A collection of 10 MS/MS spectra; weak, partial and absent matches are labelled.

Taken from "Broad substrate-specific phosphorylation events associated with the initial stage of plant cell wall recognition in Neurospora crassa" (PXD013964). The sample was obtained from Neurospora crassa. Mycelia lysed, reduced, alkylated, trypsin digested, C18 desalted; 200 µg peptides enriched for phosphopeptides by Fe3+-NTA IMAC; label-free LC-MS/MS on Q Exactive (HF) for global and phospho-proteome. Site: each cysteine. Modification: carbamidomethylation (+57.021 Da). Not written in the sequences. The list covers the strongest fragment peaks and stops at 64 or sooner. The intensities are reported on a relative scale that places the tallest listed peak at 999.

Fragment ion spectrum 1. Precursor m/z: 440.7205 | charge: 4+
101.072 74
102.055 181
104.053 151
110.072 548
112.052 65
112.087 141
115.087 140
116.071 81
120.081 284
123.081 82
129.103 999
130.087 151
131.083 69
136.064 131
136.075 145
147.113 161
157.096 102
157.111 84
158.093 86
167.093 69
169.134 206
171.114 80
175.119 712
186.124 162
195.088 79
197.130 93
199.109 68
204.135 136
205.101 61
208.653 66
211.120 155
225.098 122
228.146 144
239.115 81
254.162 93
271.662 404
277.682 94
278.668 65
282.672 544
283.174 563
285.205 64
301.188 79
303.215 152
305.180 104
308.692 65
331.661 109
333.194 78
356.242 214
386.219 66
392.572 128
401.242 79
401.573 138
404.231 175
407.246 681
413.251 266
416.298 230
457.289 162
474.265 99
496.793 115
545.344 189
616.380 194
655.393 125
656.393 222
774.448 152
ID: not identified

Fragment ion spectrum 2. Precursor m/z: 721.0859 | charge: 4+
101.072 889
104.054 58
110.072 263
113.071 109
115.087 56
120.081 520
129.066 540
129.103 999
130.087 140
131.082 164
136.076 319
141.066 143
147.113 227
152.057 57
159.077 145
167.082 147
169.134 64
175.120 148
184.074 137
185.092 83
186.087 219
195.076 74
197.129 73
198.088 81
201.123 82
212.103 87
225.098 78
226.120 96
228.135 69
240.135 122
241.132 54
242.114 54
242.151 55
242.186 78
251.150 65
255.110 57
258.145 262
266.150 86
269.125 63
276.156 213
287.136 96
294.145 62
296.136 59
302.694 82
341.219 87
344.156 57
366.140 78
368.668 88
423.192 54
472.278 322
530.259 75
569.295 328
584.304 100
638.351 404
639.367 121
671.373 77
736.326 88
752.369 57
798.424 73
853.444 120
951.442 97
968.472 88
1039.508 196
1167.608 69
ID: unknown

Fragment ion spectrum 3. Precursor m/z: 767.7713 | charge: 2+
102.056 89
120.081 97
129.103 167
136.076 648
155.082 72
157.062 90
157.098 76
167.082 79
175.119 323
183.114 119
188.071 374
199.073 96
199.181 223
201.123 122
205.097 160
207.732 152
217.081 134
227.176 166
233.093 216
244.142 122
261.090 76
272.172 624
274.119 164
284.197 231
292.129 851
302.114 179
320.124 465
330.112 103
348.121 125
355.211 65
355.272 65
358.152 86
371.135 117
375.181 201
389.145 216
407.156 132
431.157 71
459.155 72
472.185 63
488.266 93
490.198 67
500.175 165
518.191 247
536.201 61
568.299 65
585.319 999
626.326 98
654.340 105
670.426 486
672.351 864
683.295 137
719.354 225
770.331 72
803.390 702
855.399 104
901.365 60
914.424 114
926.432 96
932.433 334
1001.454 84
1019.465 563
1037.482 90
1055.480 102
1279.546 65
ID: SS(+79.97)YSEMSPLMS(+79.97)R (toss-up, 55%) or S(+79.97)SYSEMSPLMS(+79.97)R (toss-up, 40%)
Same sequence; the site is what is uncertain.
Peak identities, taking the likeliest candidate:
102.056,imm(E)
136.076,imm(Y)
157.062,b2-H3PO4+
175.119,y1+
199.073,int(SE-H2O)
217.081,int(SE)
233.093,int(EM-CO)
244.142,y2-H3PO4+
261.090,int(EM)
320.124,b3-H3PO4+
330.112,int(SEM-H2O)
348.121,int(SEM)
375.181,y3-H3PO4+
407.156,b4-H3PO4+
488.266,y4-H3PO4+
536.201,b5-H3PO4+
585.319,y5-H3PO4+
672.351,y6-H3PO4+
683.295,y5+
770.331,y6+
803.390,y7-H3PO4+
901.365,y7+
932.433,y8-H3PO4+
1019.465,y9-H3PO4+

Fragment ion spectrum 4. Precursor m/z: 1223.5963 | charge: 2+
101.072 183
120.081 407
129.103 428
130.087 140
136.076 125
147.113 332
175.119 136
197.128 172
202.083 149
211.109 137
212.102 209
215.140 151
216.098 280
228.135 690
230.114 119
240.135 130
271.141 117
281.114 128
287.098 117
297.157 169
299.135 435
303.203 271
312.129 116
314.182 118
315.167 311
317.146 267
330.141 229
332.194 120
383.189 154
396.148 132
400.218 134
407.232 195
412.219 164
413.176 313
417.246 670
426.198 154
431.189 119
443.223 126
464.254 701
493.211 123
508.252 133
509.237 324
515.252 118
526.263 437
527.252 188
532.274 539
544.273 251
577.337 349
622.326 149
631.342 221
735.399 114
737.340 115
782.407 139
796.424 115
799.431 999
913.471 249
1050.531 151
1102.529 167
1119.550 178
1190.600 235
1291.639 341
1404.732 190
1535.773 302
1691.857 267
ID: LNSQTIGVMITAS(+79.97)HNPAVDNGVK (very likely, 95%)
Peak identities:
101.072,imm(Q)
129.103,y1-H2O+
130.087,y1-NH3+
147.113,y1+
197.128,int(TI-H2O)
202.083,int(NS)
211.109,b2-NH3+
212.102,int(NP)
215.140,int(TI)
216.098,int(SQ)
228.135,b2+
230.114,int(QT)
271.141,int(NGV)
287.098,int(DNG)
297.157,b3-H2O+
299.135,int(SQT-H2O)
303.203,y3+
312.129,int(NSQ-H2O)
315.167,b3+
317.146,int(SQT)
330.141,int(NSQ)
383.189,int(PAVD)
400.218,y4-NH3+
417.246,y4+
426.198,b4-NH3+
431.189,int(NSQT)
443.223,b4+
526.263,b5-H2O+
527.252,b5-NH3+
532.274,y5+
544.273,b5+
631.342,y6+
782.407,y8-NH3+
796.424,b8-NH3+
799.431,y8+
913.471,y9+
1050.531,y10+
1119.550,y11-H3PO4+
1190.600,y12-H3PO4+
1291.639,y13-H3PO4+
1404.732,y14-H3PO4+
1535.773,y15-H3PO4+
1691.857,y17-H3PO4+

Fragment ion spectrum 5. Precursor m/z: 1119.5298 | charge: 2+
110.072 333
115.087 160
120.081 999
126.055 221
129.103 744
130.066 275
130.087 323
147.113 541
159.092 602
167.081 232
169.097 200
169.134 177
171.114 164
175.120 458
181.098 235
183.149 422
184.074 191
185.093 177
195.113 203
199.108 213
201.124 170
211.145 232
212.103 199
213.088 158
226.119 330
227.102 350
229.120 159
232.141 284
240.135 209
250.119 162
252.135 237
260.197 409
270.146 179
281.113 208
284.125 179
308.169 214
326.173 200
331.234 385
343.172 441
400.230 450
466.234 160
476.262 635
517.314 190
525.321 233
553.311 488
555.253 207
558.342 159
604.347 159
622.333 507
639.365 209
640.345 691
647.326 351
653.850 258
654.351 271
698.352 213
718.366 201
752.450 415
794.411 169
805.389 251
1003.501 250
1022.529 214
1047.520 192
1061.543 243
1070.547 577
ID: RGEPISPGPSS(+79.97)APSSFSWAIK (likely, 70%) or RGEPISPGPS(+79.97)SAPSSFSWAIK (long shot, 25%)
Same sequence; the site is what is uncertain.
Peak identities, taking the likeliest candidate:
120.081,imm(F)
129.103,y1-H2O+
130.087,y1-NH3+
147.113,y1+
159.092,imm(W)
252.135,int(PGP)
260.197,y2+
284.125,int(GEP)
331.234,y3+
343.172,b3+
517.314,y4+
525.321,a5+
553.311,b5+
604.347,y5+
622.333,b6-H2O+
640.345,b6+
794.411,b8+
1022.529,y9+
1047.520,b11-H3PO4+
1070.547,precursor-H3PO4++

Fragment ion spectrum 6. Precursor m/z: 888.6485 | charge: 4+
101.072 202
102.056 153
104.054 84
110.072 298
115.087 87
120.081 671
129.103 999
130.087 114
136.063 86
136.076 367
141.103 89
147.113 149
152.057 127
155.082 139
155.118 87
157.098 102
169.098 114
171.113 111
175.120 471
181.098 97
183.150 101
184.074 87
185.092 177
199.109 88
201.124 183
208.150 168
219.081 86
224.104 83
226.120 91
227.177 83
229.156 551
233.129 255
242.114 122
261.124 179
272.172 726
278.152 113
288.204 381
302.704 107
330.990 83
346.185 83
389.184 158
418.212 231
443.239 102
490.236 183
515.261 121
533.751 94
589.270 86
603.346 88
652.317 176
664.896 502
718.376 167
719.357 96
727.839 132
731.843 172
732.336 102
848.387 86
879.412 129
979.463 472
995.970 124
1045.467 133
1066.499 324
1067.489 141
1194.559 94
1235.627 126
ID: no confident match

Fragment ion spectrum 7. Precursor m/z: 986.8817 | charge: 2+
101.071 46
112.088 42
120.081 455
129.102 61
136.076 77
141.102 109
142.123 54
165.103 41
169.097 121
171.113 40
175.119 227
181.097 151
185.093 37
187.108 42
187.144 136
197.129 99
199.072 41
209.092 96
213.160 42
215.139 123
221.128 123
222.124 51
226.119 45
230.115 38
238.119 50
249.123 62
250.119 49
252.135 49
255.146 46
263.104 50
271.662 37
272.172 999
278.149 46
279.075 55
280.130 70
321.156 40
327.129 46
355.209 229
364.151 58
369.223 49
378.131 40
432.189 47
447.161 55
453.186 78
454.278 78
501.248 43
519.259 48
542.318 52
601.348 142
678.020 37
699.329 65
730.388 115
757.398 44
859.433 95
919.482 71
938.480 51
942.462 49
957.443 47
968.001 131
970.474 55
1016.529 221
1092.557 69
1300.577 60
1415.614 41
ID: ITFDDS(+79.97)EQEEFVT(+79.97)PR (very likely, 95%)
Peak identities:
101.071,imm(Q)
112.088,imm(R-NH3)
120.081,imm(F)
175.119,y1+
187.144,a2+
197.129,b2-H2O+
215.139,b2+
221.128,int(TF-CO)
249.123,int(TF)
255.146,y2-NH3+
263.104,int(FD)
272.172,y2+
279.075,int(T(+79.97)P)
355.209,y3-H3PO4+
364.151,int(TFD)
378.131,int(FDD)
453.186,y3+
454.278,y4-H3PO4+
601.348,y5-H3PO4+
699.329,y5+
730.388,y6-H3PO4+
859.433,y7-H3PO4+

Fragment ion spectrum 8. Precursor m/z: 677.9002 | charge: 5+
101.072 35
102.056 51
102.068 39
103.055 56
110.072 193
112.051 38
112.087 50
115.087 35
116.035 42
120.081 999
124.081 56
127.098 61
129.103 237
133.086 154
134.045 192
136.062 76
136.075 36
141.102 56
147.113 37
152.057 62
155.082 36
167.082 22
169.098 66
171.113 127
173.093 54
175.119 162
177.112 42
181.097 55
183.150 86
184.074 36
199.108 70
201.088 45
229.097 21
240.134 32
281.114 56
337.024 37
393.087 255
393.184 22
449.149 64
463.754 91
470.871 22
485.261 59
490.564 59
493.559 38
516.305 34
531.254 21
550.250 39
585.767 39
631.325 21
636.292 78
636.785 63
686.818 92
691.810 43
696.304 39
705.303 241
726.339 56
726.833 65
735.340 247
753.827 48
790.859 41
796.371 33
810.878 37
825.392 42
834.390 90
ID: unassigned

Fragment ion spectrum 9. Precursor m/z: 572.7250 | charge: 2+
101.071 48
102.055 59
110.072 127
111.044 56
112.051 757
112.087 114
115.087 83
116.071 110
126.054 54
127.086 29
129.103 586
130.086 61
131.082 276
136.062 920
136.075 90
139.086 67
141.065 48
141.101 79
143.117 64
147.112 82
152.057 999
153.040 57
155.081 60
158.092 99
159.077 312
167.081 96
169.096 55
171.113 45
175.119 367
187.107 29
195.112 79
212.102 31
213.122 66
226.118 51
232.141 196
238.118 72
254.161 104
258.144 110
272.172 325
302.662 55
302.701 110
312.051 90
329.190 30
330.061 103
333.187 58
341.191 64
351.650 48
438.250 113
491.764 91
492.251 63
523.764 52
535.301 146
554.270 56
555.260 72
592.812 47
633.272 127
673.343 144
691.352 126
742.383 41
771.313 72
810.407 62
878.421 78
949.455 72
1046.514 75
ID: SAVSS(+79.97)PPS(+79.97)PR (very likely, 85%) or SAVS(+79.97)SPPS(+79.97)PR (long shot, 10%)
Same sequence; the site is what is uncertain.
Peak identities, taking the likeliest candidate:
112.087,imm(R-NH3)
131.082,a2+
141.065,b2-H2O+
158.092,y1-NH3+
159.077,b2+
175.119,y1+
254.161,y2-H2O+
258.144,b3+
272.172,y2+
341.191,y3-H3PO4+
351.650,y6-H3PO4++
438.250,y4-H3PO4+
535.301,y5-H3PO4+
633.272,y5+

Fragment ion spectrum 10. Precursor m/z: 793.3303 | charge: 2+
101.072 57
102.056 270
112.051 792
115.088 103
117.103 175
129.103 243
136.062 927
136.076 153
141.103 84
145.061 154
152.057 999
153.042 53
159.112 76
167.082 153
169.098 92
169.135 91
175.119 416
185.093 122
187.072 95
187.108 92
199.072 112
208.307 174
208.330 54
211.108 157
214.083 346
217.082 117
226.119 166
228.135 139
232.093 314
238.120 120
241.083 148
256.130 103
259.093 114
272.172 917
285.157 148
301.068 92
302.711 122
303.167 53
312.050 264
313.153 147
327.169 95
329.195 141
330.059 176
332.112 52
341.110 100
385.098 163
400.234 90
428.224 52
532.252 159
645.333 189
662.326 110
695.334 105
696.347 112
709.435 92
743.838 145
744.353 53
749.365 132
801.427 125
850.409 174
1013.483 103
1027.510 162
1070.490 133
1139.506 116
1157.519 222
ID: SGSVSGYTSAYSS(+79.97)PR (very likely, 85%) or SGSVSGYTSAYS(+79.97)SPR (long shot, 10%)
Same sequence; the site is what is uncertain.
Peak identities, taking the likeliest candidate:
136.076,imm(Y)
145.061,b2+
175.119,y1+
214.083,b3-H2O+
232.093,b3+
272.172,y2+
313.153,b4-H2O+
428.224,y4-H3PO4+
662.326,y6-H3PO4+
744.353,precursor-H3PO4++
749.365,y7-H3PO4+
850.409,y8-H3PO4+
1013.483,y9-H3PO4+
1070.490,y10-H3PO4+
1157.519,y11-H3PO4+